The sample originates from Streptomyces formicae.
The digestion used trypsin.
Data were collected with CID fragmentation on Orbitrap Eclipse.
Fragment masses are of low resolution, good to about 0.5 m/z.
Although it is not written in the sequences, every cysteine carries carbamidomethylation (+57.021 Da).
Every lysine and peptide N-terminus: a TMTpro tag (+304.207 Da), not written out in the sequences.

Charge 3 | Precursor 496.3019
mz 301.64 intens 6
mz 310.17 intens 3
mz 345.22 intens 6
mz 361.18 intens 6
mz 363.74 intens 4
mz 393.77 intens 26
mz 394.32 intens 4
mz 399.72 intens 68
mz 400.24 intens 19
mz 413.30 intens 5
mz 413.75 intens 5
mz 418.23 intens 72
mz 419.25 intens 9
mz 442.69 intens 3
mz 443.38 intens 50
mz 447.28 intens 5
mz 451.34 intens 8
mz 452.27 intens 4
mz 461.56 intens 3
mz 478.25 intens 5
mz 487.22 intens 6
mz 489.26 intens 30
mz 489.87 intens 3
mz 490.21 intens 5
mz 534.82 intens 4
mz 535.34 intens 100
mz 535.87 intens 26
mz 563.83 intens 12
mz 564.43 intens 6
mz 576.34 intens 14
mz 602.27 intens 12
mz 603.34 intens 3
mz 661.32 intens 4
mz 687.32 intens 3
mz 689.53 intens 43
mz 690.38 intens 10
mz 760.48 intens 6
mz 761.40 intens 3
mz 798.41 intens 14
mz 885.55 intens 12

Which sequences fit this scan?
ISALPVLAGEGR
Confidence: confident

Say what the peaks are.
y11 2+ or b8 2+ 535.34
y4 or b1 418.23
y8 2+ 399.72
b6 2+ 443.38
b4 689.53
y5 489.26
b5 2+ 393.77
b3 576.34
y8 798.41
b6 885.55
b9 2+ 563.83
y6 602.27
b4 iso1 690.38
y3 361.18
b2-H2O 487.22
y6 2+ 301.64
y9-H2O 2+ 447.28
y6 iso1 603.34

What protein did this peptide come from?
Inosine-5'-monophosphate dehydrogenase (KY5_7548, A0A291QM24), residues 37 to 48; it is shared, with other genes numbering 1.

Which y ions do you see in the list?
y3, y5, y6 and y8.